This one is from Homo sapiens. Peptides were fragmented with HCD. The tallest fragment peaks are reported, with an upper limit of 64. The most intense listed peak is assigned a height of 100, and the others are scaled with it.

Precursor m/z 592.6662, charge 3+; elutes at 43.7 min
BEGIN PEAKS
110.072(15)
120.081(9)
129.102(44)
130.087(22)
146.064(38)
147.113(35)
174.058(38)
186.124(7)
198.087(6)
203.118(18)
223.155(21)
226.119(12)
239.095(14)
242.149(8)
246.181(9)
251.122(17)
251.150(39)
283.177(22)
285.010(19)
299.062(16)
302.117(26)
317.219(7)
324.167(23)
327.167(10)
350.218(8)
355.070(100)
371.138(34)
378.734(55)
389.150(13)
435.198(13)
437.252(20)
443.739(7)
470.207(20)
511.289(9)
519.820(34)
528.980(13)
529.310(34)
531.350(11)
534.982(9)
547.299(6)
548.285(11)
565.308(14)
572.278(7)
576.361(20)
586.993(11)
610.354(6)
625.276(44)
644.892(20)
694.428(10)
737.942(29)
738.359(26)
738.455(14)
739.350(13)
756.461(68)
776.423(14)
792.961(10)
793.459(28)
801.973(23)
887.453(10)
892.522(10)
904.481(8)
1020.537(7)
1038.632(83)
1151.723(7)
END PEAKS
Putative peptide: [+42.0106]-MQSVHLPGKPQTLAVK - 99%
Chemical formula: C79H134N22O22S | Calculated monoisotopic mass: 1774.9764 Da | Bond coverage: 11 of 15 | Residues whose order the peaks leave open: P7-K9, P10-Q11, T12-L13
Peak labels:
BEGIN PEAKS
110.072(15) <immonium H>
120.081(9) <?>
129.102(44) <y1-18>
130.087(22) <y1-17>
146.064(38) <a1>
147.113(35) <y1>
174.058(38) <b1>
186.124(7) <int GK>
198.087(6) <?>
203.118(18) <?>
223.155(21) <int HL-28>
226.119(12) <int PQ>
239.095(14) <?>
242.149(8) <?>
246.181(9) <y2>
251.122(17) <?>
251.150(39) <int HL>
283.177(22) <int PGK>
285.010(19) <?>
299.062(16) <?>
302.117(26) <b2>
317.219(7) <y3>
324.167(23) <int SVH>
327.167(10) <int PQT>
350.218(8) <int VHL>
355.070(100) <?>
371.138(34) <b3-18>
378.734(55) <y7(2+)>
389.150(13) <b3>
435.198(13) <?>
437.252(20) <int SVHL>
443.739(7) <?>
470.207(20) <b4-18>
511.289(9) <int PQTLA>
519.820(34) <y10(2+)>
528.980(13) <?>
529.310(34) <?>
531.350(11) <y5>
534.982(9) <y15(3+)>
547.299(6) <?>
548.285(11) <?>
565.308(14) <?>
572.278(7) <?>
576.361(20) <y11(2+)>
586.993(11) <precursor-17(3+)>
610.354(6) <int PQTLAV>
625.276(44) <b5>
644.892(20) <y12(2+)>
694.428(10) <y13(2+)>
737.942(29) <y14(2+)>
738.359(26) <b6>
738.455(14) <y7-18>
739.350(13) <?>
756.461(68) <y7>
776.423(14) <?>
792.961(10) <y15-18(2+)>
793.459(28) <y15-17(2+)>
801.973(23) <y15(2+)>
887.453(10) <?>
892.522(10) <?>
904.481(8) <?>
1020.537(7) <b9>
1038.632(83) <y10>
1151.723(7) <y11>
END PEAKS